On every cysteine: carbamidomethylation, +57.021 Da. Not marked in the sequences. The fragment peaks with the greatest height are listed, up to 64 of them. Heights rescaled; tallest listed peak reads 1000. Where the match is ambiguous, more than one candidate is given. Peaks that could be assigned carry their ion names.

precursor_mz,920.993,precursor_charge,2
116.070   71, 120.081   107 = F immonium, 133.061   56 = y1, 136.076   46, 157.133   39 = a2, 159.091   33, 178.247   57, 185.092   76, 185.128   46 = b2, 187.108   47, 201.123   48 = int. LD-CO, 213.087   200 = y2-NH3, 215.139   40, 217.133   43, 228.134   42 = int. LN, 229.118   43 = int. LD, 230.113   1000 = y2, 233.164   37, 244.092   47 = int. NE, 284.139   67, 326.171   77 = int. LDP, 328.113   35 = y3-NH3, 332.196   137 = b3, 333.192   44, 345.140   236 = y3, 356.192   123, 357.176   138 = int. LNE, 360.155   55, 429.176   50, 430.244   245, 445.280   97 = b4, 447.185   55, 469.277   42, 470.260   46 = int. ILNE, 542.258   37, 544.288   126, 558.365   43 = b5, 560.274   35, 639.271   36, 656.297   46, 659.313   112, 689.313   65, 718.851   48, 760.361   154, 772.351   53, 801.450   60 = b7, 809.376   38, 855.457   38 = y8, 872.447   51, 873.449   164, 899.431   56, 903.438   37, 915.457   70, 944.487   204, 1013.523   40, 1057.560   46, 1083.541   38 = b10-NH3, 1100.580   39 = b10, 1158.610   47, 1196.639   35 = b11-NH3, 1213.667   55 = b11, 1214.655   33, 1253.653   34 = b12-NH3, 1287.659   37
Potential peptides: {"AIFILNEANNLGLLDPN": 0.99}
Molecular formula: C83H133N21O26 | Calculated mass: 1839.9731 Da | Matched intensity: 51% | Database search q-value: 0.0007 | Termini: one end was not made by the enzyme | Order not fixed by the main ion series: A1-I2, N6-E7, A8-N9, G12-L14

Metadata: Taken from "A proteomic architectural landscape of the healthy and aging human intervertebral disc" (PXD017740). The sample comes from Homo sapiens. The sample: material: intervertebral disc; extract: 4M guanidine hydrochloride extract, tryptic peptides; fraction: high pH reversed-phase fraction 2. The peptides result from digestion with trypsin. Spectra were recorded on Orbitrap Fusion Lumos using HCD fragmentation.